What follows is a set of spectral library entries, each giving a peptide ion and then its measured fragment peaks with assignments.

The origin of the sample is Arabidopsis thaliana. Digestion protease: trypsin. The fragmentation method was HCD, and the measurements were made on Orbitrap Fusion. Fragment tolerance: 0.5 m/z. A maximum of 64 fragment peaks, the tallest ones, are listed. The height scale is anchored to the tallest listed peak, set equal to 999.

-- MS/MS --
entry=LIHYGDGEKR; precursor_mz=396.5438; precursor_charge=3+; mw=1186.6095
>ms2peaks
661.38|999 (y6)
824.41|885 (y7)
303.20|639 (y2)
321.38|593 (y8+++)
273.14|558
245.19|554 (y4++)
489.38|494 (y4)
825.36|421 (y7 isotope)
301.17|408
481.29|355 (y8++)
662.42|347 (y6 isotope)
413.01|338 (y7++)
473.16|299
482.05|271
251.18|220
472.27|207 (y4-NH3 or y8-H2O++)
331.38|180 (y6++)
490.58|171
826.36|161
604.39|151 (y5)
315.29|139
227.17|134 (b2)
304.22|127
364.25|125 (b3)
664.36|124
234.14|122
228.16|120
274.09|119
207.60|118
302.05|110
807.38|108 (y7-NH3)
223.20|96
643.28|95
474.33|91
680.34|88
644.27|83
552.34|82
359.08|81 (y9+++)
286.15|78
659.25|74
358.13|73
631.37|72
340.31|72
446.31|72
252.09|71
388.09|67
530.16|66
414.25|65
806.40|65 (y7-H2O)
586.24|62
201.11|62
432.27|61 (y3)
221.12|60
663.42|60
209.07|59
346.15|57 (b3-H2O)
333.19|57
492.35|56
285.03|49
236.17|48
240.15|47
208.20|47
365.41|47
313.17|47
Confidence: 99%

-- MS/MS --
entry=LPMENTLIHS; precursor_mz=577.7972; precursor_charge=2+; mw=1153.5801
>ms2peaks
521.22|999 (y9++)
243.15|846 (y2)
521.80|647
944.48|531 (y8)
813.36|495 (y7)
512.41|388 (y9-H2O++)
781.42|335 (b7-H2O)
201.03|332
945.60|307 (y8 isotope)
468.91|298
684.39|276 (y6)
358.20|272
686.35|270 (b6)
782.29|257
229.07|253
814.34|236 (y7 isotope)
799.33|233 (b7)
780.81|230
225.13|230 (y2-H2O)
211.12|221 (b2)
951.46|196
723.66|190
243.97|189
795.44|185 (y7-H2O)
472.23|184
658.55|173
356.22|169 (y3)
477.63|166
1042.49|164
758.13|162
513.23|158
668.29|155 (b6-H2O)
636.03|151
602.39|151
523.24|146
800.37|144 (b7 isotope)
454.98|142
669.29|139
796.49|135
685.43|134 (y6 isotope)
952.46|133
465.26|131
1041.52|130 (y9)
522.45|126
687.35|117 (b6 isotope)
783.26|116
350.19|114
279.09|112
560.11|111
245.10|108
251.20|108
571.20|106
839.32|104
926.38|99
269.18|98
203.00|98
913.53|97
569.34|95
589.25|93
338.12|92
555.15|92
603.20|90
659.31|89
359.09|89
Confidence: 99%